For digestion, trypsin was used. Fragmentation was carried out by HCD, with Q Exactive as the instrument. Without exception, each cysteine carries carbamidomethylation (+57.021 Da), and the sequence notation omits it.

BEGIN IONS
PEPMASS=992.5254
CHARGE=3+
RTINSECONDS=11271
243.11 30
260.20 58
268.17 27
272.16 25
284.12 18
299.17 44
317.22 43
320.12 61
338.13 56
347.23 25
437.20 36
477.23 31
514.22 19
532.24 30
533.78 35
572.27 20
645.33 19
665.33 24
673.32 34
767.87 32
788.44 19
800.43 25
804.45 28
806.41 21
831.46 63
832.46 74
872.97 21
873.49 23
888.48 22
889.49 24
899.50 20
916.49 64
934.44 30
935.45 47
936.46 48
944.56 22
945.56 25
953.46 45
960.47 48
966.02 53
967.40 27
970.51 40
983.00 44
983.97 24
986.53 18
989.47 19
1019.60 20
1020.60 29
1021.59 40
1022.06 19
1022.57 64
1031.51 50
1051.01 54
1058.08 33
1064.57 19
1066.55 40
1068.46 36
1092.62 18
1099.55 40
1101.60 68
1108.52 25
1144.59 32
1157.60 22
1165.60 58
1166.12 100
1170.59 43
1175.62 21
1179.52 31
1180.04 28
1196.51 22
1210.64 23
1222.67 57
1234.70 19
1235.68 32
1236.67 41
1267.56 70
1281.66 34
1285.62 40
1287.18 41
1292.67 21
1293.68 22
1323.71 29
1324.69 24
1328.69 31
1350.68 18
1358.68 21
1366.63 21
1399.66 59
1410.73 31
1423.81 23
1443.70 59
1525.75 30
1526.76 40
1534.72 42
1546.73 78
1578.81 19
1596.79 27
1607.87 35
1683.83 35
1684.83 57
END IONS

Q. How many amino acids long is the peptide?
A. Residue count: 29.

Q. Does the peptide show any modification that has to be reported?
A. No reportable modification.

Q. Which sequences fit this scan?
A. LGTMEIESALVSHPAVAEAAVVGRPDDLK [99%]

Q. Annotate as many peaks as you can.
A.
| m/z | ion |
|---|---|
| 260.20 | y2 |
| 800.43 | y7 |
| 899.50 | y8 |
| 1607.87 | y16 |
| 804.45 | y16 2+ |
| 872.97 | y17 2+ |
| 916.49 | y18 2+ |
| 966.02 | y19 2+ |
| 1022.57 | y20 2+ |
| 1058.08 | y21 2+ |
| 1101.60 | y22 2+ |
| 1166.12 | y23 2+ |
| 1222.67 | y24 2+ |
| 1287.18 | y25 2+ |
| 272.16 | b3 |
| 532.24 | b5 |
| 645.33 | b6 |
| 1144.59 | b11 |
| 1358.68 | b27 2+ |
| 1323.71 | y13-NH3 |
| 1157.60 | y23-NH3 2+ |
| 514.22 | b5-H2O |
| 1350.68 | b13-H2O |
| 1292.67 | b26-NH3 2+ |
| 986.53 | precursor-H2O 3+ |
| 268.17 | int PAV |

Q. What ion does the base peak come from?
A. Ion y23 2+ is the peak at m/z 1166.12: the last 23 residues (ESALVSHPAVAEAAVVGRPDDLK), charge 2+.